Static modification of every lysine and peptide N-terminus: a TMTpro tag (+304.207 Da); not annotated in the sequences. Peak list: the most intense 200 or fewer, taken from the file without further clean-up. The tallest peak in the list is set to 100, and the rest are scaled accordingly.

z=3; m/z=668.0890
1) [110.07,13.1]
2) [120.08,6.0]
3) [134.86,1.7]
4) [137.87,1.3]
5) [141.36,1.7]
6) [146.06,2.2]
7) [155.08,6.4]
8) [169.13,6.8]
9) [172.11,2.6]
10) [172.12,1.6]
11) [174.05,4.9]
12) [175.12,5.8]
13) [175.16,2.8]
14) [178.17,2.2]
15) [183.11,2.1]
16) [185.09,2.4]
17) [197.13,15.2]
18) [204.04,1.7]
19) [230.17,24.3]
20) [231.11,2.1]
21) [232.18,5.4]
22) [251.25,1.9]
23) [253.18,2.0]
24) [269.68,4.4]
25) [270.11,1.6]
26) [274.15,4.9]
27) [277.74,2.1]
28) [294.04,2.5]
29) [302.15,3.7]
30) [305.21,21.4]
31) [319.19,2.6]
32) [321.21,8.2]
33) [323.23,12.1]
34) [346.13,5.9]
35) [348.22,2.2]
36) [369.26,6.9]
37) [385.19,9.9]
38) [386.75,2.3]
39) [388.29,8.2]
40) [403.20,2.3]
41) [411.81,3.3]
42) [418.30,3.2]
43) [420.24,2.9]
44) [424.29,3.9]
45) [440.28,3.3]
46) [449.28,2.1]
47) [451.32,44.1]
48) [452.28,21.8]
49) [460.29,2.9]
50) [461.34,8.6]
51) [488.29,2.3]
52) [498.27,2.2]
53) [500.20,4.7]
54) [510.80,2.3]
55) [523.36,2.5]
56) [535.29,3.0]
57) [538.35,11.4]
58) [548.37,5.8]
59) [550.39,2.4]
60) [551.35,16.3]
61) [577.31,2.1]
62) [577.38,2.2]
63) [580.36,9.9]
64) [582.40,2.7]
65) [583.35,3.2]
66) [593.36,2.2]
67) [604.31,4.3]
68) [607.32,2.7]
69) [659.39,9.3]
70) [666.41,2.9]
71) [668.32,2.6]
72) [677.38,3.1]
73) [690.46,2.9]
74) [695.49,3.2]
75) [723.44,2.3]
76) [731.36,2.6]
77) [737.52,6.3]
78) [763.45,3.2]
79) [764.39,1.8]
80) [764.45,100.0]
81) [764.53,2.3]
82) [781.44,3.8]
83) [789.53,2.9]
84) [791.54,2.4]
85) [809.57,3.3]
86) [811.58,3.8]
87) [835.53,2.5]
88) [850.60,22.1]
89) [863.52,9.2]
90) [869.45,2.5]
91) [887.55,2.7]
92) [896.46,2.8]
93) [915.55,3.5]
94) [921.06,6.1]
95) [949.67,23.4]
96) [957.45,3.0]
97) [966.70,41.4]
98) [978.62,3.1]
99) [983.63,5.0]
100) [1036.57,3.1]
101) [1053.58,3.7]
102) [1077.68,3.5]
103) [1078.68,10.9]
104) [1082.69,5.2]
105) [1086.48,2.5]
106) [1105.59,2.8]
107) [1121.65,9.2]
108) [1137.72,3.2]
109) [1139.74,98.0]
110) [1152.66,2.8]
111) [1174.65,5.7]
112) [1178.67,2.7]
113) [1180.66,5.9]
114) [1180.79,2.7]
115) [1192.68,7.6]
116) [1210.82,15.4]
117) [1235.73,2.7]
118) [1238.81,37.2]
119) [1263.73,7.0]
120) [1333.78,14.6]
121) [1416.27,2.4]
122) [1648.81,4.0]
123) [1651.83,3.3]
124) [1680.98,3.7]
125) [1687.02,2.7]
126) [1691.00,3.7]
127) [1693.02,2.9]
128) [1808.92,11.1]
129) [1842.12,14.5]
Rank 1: KLVW[Trp->Kynurenin]VPSEK [0.90]
PTMs: oxidation to kynurenine on W4; Molecular formula: C75[13C]21H159N15[15N]6O23; Error: +0.4 ppm; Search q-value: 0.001; Neutral mass: 2001.245 Da; Stretches of unproven order: P6-S7
Ions assigned: 764.45 is y4 | 1139.74 is b4 | 451.32 is y1 | 1238.81 is b5 | 949.67 is b3 | 850.60 is b2 | 305.21 is tag ion | 1210.82 is a5 | 197.13 is int. VP | 580.36 is y2 | 863.52 is y5 | 369.26 is b1^2 | 169.13 is int. VP-28 | 737.52 is b1 | 1053.58 is y6 | 1036.57 is y6-17 | 1152.66 is y7 | 185.09 is int. PS

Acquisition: The sample is from Mus musculus. Recorded for this sample: strain: C57BL/6J; genotype: wild type; mixed in run: ages 6, 15, 24 and 30 months. The protein sample was treated with trypsin for digestion. Instrument: Orbitrap Fusion Lumos.